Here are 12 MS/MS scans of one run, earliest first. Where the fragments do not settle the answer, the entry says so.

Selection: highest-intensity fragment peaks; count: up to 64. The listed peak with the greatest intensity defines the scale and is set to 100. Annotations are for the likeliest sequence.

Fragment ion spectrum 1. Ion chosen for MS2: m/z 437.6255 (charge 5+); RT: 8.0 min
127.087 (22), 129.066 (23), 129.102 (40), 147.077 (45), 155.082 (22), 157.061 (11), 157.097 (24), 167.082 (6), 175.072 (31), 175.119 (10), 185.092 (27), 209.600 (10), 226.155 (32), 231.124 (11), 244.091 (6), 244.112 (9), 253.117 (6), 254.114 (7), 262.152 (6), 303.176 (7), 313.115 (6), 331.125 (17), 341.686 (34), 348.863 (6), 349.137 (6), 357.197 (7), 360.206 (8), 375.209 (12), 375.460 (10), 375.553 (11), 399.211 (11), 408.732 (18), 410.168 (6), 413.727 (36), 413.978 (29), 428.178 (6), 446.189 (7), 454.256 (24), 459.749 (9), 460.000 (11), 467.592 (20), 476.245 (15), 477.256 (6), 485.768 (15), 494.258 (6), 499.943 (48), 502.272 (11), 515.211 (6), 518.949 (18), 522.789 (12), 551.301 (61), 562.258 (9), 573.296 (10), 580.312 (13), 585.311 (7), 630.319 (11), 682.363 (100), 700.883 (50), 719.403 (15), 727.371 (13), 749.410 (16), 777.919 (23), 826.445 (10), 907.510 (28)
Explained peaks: 175.119 [y1 +R], 262.152 [y2 +S], 399.211 [y3 +H], 585.311 [y5 +SV], 682.363 [y6 +P], 341.686 [y6++], 907.510 [y8 +PK], 454.256 [y8++], 303.176 [y8+++], 522.789 [y9++ +H], 348.863 [y9+++], 700.883 [y12++ +PMK], 467.592 [y12+++], 749.410 [y13++ +P], 499.943 [y13+++], 777.919 [y14++ +G], 518.949 [y14+++], 826.445 [y15++ +P], 551.301 [y15+++], 580.312 [y16+++ +S], 175.072 [b2 +SS], 349.137 [b4 +SS], 446.189 [b5 +P], 157.061 [b2-H2O], 244.091 [b3-H2O], 331.125 [b4-H2O], 428.178 [b5-H2O], 515.211 [b6-H2O], 562.258 [b12-NH3++], 147.077 [a2], 127.087 [int(PG-CO)], 155.082 [int(PG)], 157.097 [int(SP-CO)], 167.082 [int(SP-H2O)], 185.092 [int(SP)], 226.155 [int(PK)], 357.197 [int(PMK)], 494.258 [int(PMKH)], 719.403 [int(PMKHPK)]
Best hit: SSSSPSPGPPMKHPKPSVHSR - 99%

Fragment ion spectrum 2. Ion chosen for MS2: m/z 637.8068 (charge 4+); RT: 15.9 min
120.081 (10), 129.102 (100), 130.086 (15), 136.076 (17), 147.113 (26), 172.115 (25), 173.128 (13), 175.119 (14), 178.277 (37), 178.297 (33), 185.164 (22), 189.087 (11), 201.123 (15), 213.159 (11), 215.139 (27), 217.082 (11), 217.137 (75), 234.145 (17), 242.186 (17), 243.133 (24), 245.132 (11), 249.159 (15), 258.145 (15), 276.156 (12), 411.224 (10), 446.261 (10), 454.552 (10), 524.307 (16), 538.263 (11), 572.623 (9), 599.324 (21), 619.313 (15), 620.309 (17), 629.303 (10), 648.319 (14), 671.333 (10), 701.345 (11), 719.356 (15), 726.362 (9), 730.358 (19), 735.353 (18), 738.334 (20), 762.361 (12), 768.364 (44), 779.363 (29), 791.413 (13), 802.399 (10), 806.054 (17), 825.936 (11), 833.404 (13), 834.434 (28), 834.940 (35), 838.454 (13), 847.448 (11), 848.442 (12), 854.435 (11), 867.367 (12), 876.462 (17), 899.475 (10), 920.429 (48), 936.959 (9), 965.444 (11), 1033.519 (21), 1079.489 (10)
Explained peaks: 147.113 [y1 +K], 276.156 [y2 +E], 446.261 [y4 +AV], 876.462 [y8], 768.364 [y20+++], 806.054 [y21+++ +L], 245.132 [b2 +ML], 129.102 [y1-H2O], 130.086 [y1-NH3], 258.145 [y2-H2O], 217.137 [a2]
Best hit: MLDSTQDQTRQETHSLTEAVEK at M+1 - 90%

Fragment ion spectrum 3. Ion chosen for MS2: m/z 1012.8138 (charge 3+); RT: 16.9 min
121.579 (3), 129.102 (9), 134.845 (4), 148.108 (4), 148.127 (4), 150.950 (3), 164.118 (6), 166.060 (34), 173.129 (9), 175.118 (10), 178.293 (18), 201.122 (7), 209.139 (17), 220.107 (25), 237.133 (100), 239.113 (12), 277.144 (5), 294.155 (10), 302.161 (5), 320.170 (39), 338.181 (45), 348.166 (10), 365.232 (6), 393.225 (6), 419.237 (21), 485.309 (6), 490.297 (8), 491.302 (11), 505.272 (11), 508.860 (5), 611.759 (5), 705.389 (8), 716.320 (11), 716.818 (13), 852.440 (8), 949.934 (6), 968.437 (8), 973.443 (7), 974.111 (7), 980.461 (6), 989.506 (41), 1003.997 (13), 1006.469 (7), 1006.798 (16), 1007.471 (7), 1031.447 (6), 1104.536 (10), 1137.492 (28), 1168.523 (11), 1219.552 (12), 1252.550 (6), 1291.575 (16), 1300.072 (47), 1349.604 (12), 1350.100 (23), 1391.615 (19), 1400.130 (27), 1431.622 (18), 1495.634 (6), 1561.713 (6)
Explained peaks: 175.118 [y1 +R], 505.272 [y5], 705.389 [y7 +SI], 852.440 [y8 +F], 989.506 [y9 +H], 1104.536 [y10 +D], 1219.552 [y11 +D], 1431.622 [y13 +PD], 716.320 [y13++], 1137.492 [y21++], 1300.072 [y24++ +PLD], 1349.604 [y25++ +V], 1400.130 [y26++ +T], 237.133 [b2 +VH], 338.181 [b3 +T], 1291.575 [y24-NH3++], 1391.615 [y26-NH3++], 320.170 [b3-H2O], 419.237 [b4-H2O], 209.139 [a2], 1006.469 [prec-H2O+++], 1006.798 [prec-NH3+++], 173.129 [int(TV-CO)], 201.122 [int(TV)], 239.113 [int(HT)], 716.818 [y13++ 13C], 1350.100 [y25++ 13C]
Best hit: VHTVPLDARDGNEAEPDDDHFSIGVSSR at M+1 - 90%

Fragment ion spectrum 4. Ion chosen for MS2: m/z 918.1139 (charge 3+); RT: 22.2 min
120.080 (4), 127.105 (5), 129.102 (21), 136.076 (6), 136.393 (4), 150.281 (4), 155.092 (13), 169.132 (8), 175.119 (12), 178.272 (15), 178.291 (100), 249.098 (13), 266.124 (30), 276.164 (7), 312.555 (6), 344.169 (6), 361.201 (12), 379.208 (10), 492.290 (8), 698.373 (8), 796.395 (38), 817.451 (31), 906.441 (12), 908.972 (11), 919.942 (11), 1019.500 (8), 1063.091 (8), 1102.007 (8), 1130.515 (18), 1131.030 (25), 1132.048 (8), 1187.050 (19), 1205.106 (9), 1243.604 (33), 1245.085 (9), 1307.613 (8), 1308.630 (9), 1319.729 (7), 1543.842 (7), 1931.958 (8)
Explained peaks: 175.119 [y1 +R], 817.451 [y8], 1019.500 [y10 +SD], 796.395 [y14++], 1102.007 [y19++], 1130.515 [y20++ +G], 1187.050 [y21++ +L], 1243.604 [y22++ +L], 1307.613 [y23++ +Q], 266.124 [b2 +HQ], 379.208 [b3 +L], 492.290 [b4 +L], 249.098 [b2-NH3], 361.201 [b3-H2O], 1245.085 [b22-NH3++]
Best hit: HQLLGHIDMDTREWSDGVLTNSAR at M+1 - 90%

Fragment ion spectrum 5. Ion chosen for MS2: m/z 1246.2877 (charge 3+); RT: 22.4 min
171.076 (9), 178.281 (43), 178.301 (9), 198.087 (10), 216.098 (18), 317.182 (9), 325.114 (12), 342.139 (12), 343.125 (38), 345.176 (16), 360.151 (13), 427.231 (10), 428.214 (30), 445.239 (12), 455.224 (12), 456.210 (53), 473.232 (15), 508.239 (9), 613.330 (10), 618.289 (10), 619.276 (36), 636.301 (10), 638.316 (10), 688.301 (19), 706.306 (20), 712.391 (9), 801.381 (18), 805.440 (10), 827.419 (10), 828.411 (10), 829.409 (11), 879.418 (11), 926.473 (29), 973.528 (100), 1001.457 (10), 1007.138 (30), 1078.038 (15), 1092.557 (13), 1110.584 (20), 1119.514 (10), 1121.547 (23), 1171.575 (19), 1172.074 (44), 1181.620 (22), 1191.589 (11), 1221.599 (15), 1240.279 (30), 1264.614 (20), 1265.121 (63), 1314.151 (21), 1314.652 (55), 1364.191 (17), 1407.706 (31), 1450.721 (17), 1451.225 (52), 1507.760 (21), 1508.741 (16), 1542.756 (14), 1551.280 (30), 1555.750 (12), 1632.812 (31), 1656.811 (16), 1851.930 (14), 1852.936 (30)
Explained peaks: 805.440 [y7], 973.528 [y9 +PA], 1110.584 [y10 +H], 1181.620 [y11 +A], 1555.750 [y14 +C(+57.02)N(+0.98)V], 1656.811 [y15 +T], 1852.936 [y17 +PV], 1078.038 [y20++ +SSQ], 1121.547 [y21++ +S], 1172.074 [y22++ +T], 1221.599 [y23++ +V], 1265.121 [y24++ +S], 1314.652 [y25++ +V], 1364.191 [y26++ +V], 1407.706 [y27++ +S], 1451.225 [y28++ +S], 1507.760 [y29++ +L], 1551.280 [y30++ +S], 1632.812 [y31++ +Y], 216.098 [b2 +QS], 360.151 [b4 +SG], 473.232 [b5 +L], 636.301 [b6 +Y], 1542.756 [y30-NH3++], 198.087 [b2-H2O], 342.139 [b4-H2O], 343.125 [b4-NH3], 455.224 [b5-H2O], 456.210 [b5-NH3], 618.289 [b6-H2O], 619.276 [b6-NH3], 706.306 [b7-NH3], 1191.589 [b12-NH3], 1508.741 [b30-NH3++], 445.239 [a5], 1240.279 [prec-H2O+++], 345.176 [int(SSGL)], 613.330 [int(PATNTK)]
Best hit: QSSGLYSLSSVVSVTSSSQPVTC(+57.02)N(+0.98)VAHPATNTKVDK - 70%; or QSSGLYSLSSVVSVTSSSQ(+0.98)PVTC(+57.02)NVAHPATNTKVDK - 25%
The fragments leave the site open.

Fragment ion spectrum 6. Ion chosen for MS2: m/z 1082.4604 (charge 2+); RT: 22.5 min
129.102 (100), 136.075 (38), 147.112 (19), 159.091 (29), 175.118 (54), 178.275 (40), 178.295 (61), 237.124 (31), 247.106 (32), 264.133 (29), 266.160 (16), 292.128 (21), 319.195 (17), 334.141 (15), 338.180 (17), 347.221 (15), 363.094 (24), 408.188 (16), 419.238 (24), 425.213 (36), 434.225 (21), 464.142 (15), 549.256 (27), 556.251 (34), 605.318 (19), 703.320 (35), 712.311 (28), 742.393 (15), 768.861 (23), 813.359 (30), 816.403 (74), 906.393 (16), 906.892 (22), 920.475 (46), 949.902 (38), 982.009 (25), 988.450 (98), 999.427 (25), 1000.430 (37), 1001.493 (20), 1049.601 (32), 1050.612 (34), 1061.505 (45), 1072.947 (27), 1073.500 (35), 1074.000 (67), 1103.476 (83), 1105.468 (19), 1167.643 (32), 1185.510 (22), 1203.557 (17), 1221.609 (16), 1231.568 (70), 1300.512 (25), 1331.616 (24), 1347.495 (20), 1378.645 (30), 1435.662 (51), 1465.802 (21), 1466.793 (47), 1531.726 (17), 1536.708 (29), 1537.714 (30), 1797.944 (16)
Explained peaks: 175.118 [y1 +R], 338.180 [y2 +Y], 425.213 [y3 +S], 556.251 [y4 +M], 703.320 [y5 +F], 816.403 [y6 +L], 988.450 [y8 +GD], 1103.476 [y9 +D], 1231.568 [y10 +K], 1378.645 [y11 +F], 1435.662 [y12 +G], 1536.708 [y13 +T], 768.861 [y13++], 906.393 [y15++ +C(+57.02)D], 949.902 [y16++ +S], 1000.430 [y17++ +T], 408.188 [y3-NH3], 247.106 [b2-H2O], 334.141 [b3-H2O], 237.124 [a2], 1072.947 [prec-H2O++], 363.094 [int(SC(+57.02)D)], 464.142 [int(TSC(+57.02)D)], 136.075 [imm. Y], 906.892 [y15++ 13C], 1537.714 [y13 13C]
Best hit: YTSC(+57.02)DTGFKDGDLFMSYR at M+1 - 99%

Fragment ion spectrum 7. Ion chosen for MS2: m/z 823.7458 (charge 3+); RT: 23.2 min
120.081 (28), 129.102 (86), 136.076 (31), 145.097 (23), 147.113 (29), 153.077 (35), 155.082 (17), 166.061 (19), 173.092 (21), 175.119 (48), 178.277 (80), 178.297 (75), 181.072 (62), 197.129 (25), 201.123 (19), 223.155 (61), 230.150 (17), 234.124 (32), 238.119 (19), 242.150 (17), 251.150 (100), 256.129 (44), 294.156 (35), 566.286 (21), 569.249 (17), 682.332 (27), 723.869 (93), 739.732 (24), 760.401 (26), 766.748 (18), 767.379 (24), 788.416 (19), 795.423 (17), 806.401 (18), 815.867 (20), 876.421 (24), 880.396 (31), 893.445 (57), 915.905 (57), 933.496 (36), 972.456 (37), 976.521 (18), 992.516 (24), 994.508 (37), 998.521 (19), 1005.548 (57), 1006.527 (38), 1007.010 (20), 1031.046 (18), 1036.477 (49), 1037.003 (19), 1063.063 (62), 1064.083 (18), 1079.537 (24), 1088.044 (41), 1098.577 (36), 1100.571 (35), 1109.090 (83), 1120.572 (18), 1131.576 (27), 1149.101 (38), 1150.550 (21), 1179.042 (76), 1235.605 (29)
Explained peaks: 175.119 [y1 +R], 788.416 [y6], 1006.527 [y8 +AF], 1120.572 [y18++], 795.423 [b7], 767.379 [b13++], 876.421 [b15++ +FA], 201.123 [a2], 120.081 [imm. F], 136.076 [imm. Y]
Best hit: DLKMIHGYPMIYAFALNWER at M+1 - 55%; or C(+57.02)LVHC(+57.02)KMGVSRSASTVIAYAMK - 10%
Another sequence also explains some of the peaks.

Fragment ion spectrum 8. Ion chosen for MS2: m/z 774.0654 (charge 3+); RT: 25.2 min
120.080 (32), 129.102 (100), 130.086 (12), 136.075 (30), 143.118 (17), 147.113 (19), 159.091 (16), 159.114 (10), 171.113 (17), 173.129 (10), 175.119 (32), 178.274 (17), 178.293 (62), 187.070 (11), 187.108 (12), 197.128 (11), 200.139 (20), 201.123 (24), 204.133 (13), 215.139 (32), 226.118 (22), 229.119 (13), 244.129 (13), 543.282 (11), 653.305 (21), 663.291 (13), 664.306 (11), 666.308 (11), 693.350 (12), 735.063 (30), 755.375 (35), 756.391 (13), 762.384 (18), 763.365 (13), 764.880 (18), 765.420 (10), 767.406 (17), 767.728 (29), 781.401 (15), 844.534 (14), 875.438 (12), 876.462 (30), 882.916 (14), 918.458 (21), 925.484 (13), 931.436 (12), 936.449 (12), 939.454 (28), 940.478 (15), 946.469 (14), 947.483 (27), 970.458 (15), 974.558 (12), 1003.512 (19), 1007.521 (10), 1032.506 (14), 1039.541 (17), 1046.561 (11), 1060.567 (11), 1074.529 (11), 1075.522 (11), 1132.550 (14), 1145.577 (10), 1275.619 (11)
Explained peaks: 175.119 [y1 +R], 653.305 [y4 +YWE], 781.401 [y5 +K], 918.458 [y6 +H], 1032.506 [y7 +N], 1145.577 [y8 +L], 882.916 [y13++], 939.454 [y14++ +L], 1003.512 [y15++ +K], 215.139 [a2], 767.728 [prec-H2O+++], 120.080 [imm. F], 136.075 [imm. Y], 159.091 [imm. W]
Best hit: EIAKLDDFLELNHKYWER at M+1 - 99%

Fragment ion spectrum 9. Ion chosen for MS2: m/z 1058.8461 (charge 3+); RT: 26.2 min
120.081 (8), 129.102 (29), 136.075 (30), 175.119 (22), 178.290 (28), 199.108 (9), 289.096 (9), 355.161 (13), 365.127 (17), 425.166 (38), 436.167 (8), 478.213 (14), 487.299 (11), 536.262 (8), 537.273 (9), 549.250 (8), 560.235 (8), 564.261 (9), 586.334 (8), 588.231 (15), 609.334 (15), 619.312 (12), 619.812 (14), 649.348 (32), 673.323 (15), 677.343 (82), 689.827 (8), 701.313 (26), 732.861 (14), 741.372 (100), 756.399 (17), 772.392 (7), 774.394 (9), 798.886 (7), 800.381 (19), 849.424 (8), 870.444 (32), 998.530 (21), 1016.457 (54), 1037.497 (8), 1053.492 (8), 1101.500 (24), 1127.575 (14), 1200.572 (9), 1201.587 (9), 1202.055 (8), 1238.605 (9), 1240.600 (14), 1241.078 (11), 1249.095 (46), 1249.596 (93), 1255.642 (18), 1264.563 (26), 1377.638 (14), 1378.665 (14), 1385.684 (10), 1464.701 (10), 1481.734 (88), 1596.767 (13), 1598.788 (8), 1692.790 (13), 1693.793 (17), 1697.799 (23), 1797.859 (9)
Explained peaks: 175.119 [y1 +R], 609.334 [y5], 756.399 [y6 +F], 870.444 [y7 +N], 998.530 [y8 +K], 1127.575 [y9 +E], 1255.642 [y10 +Q], 1481.734 [y12 +PE], 741.372 [y12++], 1596.767 [y13 +D], 798.886 [y13++], 1697.799 [y14 +T], 1200.572 [y20++], 1249.095 [y21++ +P], 564.261 [b5], 677.343 [b6 +L], 774.394 [b7 +P], 1101.500 [b10 +PDD], 1264.563 [b11 +Y], 1377.638 [b12 +L], 1692.790 [b15 +VTD], 1238.605 [y10-NH3], 619.312 [y10-H2O++], 619.812 [y10-NH3++], 1464.701 [y12-NH3], 732.861 [y12-NH3++], 120.081 [b3-H2O++], 536.262 [a5], 649.348 [a6], 289.096 [int(AGC(+57.02))], 355.161 [int(PEQ)], 365.127 [int(GC(+57.02)F)], 425.166 [int(PPDD)], 436.167 [int(AGC(+57.02)F)], 478.213 [int(GC(+57.02)FL)], 588.231 [int(PPDDY)], 701.313 [int(PPDDYL)], 136.075 [imm. Y], 1249.596 [y21++ 13C], 1693.793 [b15 13C]
Best hit: KAGC(+57.02)FLPPDDYLVTDPEQEKNFSFSLR at M+1 - 99%

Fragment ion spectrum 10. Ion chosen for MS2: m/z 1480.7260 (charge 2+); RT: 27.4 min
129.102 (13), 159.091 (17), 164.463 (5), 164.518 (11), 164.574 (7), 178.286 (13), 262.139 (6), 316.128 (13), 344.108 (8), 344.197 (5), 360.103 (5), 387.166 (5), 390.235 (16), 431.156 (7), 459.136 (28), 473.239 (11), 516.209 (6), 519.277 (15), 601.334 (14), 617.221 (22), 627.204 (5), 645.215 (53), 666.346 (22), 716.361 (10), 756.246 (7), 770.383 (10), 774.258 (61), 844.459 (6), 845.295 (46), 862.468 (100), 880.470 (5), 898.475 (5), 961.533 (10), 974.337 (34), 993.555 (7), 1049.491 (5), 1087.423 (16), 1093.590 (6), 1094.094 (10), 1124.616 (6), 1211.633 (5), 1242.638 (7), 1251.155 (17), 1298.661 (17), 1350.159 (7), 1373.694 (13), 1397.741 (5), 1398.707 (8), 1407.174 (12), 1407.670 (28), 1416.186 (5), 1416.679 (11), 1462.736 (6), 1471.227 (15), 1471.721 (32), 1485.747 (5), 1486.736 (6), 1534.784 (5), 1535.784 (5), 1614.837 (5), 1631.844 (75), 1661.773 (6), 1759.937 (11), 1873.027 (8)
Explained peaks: 262.139 [y2 +DK], 390.235 [y3 +K], 519.277 [y4 +E], 666.346 [y5 +F], 862.468 [y7 +PV], 961.533 [y8 +V], 1211.633 [y10 +SY], 1298.661 [y11 +S], 1397.741 [y12 +V], 1534.784 [y13 +H], 1631.844 [y14 +P], 1759.937 [y15 +K], 880.470 [y15++], 1873.027 [y16 +L], 993.555 [y17++ +I], 1093.590 [y19++ +AE], 1251.155 [y21++ +WE], 1350.159 [b23++], 1407.670 [b24++ +D], 129.102 [y1-H2O], 844.459 [y7-H2O], 1242.638 [y21-NH3++], 1471.721 [prec-H2O++], 316.128 [int(WE)], 344.197 [int(PVF)], 360.103 [int(DED)], 387.166 [int(WEA)], 431.156 [int(EDW)], 473.239 [int(PVFE)], 516.209 [int(WEAE)], 601.334 [int(PVFEK)], 716.361 [int(PVFEKD)], 159.091 [imm. W], 1094.094 [y19++ 13C], 1535.784 [y13 13C]
Best hit: (+43.01)-GDEDWEAEILKPHVSSYVPVFEKDK - 30%

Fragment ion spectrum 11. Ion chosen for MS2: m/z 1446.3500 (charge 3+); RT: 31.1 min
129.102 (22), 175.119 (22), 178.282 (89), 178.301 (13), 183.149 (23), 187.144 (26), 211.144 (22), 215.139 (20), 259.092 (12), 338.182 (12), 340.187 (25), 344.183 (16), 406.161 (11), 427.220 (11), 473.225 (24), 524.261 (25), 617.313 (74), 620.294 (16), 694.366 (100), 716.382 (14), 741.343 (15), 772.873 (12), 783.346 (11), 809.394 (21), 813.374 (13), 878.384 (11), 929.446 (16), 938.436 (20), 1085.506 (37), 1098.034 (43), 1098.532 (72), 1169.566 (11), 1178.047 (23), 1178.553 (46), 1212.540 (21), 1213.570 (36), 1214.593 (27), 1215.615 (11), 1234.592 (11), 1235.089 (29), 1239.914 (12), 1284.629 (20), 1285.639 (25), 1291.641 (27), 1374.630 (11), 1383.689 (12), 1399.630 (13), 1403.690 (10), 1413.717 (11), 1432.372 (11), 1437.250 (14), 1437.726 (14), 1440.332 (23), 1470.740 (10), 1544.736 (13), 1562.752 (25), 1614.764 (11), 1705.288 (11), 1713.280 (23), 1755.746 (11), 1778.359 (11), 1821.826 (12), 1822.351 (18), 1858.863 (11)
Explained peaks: 175.119 [y1 +R], 338.182 [y2 +Y], 524.261 [y3 +W], 694.366 [y5 +GI], 809.394 [y6 +D], 938.436 [y7 +E], 1085.506 [y8 +F], 1284.629 [y10 +AK], 1383.689 [y11 +V], 1614.764 [y13 +AC(+57.02)], 1098.034 [y18++], 1178.047 [y19++ +C(+57.02)], 1234.592 [y20++ +L], 1562.752 [y26++], 1713.280 [y29++ +GED], 1858.863 [y31++ +YK], 1374.630 [y34+++ +EEF], 215.139 [b2 +TI], 344.183 [b3 +E], 473.225 [b4 +E], 620.294 [b5 +F], 783.346 [b6 +Y], 1212.540 [b10], 1755.746 [b15], 878.384 [b15++], 1821.826 [b31++], 1403.690 [y23-NH3++], 187.144 [a2], 1440.332 [prec-NH3+++], 183.149 [int(PL-CO)], 211.144 [int(PL)], 259.092 [int(EE)], 406.161 [int(EEF)], 1098.532 [y18++ 13C], 1178.553 [y19++ 13C], 1235.089 [y20++ 13C], 1285.639 [y10 13C]
Best hit: TIEEFYKGEDGEN(+0.98)LEILC(+57.02)PLQNQAC(+57.02)VAKFEDGIWYR at M+1 - 75%; or TIEEFYKGEDGENLEILC(+57.02)PLQN(+0.98)QAC(+57.02)VAKFEDGIWYR at M+1 - 10%

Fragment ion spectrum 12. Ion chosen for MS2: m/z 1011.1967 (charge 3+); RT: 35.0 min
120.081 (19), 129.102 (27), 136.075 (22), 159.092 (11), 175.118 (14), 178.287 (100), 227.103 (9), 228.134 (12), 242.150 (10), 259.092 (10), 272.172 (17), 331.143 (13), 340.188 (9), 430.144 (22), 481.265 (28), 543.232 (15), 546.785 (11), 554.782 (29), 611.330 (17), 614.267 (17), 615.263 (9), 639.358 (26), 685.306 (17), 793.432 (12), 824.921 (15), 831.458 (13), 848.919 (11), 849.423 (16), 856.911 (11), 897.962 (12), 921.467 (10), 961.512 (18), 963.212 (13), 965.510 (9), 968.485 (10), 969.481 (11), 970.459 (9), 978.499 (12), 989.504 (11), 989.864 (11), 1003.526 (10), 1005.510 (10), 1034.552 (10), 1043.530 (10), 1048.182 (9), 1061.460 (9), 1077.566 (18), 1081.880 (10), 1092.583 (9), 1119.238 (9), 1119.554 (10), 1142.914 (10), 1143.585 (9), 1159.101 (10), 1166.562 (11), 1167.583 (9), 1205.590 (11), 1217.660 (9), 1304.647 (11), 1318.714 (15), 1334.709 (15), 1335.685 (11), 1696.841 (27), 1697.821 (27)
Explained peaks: 175.118 [y1 +R], 921.467 [y8], 1034.552 [y9 +L], 1696.841 [y14], 848.919 [y14++], 1119.554 [y19++], 639.358 [b7], 793.432 [b9 +PG], 961.512 [b11 +PA], 481.265 [b11++], 554.782 [b12++ +M(+15.99)], 611.330 [b13++ +L], 1334.709 [b14 +I], 340.188 [int(IPE)], 136.075 [imm. Y], 849.423 [y14++ 13C]
Best hit: RGPGGTLPGPAM(+15.99)LIPELC(+57.02)YLTGLTDKMR at M+1 - 90%

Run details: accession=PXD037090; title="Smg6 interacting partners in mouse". The sample was obtained from Mus musculus. Recorded for this sample: material: chromatoid body from testis; genotype: control (Smg6 floxed, Ngn3-Cre negative); extract: DDX4 immunoprecipitation (chromatoid body isolation). Protease: trypsin. Data were collected with HCD fragmentation on LTQ Orbitrap Elite.